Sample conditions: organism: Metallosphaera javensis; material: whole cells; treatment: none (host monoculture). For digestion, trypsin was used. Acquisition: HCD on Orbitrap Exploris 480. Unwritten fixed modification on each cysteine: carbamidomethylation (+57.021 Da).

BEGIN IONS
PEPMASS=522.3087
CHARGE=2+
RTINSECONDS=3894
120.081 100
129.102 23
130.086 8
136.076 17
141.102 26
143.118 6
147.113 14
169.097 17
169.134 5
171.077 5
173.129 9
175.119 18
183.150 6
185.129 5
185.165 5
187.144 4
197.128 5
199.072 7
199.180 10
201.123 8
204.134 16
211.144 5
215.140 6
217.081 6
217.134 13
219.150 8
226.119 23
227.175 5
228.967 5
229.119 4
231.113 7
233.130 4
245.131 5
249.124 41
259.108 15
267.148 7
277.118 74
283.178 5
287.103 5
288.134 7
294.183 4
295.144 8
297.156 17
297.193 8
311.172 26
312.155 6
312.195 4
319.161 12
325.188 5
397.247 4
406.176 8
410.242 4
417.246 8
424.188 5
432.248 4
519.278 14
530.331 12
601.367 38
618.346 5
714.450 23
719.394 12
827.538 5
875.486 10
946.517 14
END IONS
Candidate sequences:
#1 ESIIALLER (confidence 99%)
Modified residues: none
Elemental formula: C46H82N12O15
Precursor error: +0.6 ppm
Intensity explained: 15%
Cleavages seen: 6 of 8
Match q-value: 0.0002
Annotated peaks: {"y1": 175.119, "y3": 417.246, "y4": 530.331, "y5": 601.367, "y6": 714.450, "y7": 827.538, "b2": 217.081, "b2-H2O": 199.072, "b3-H2O": 312.155}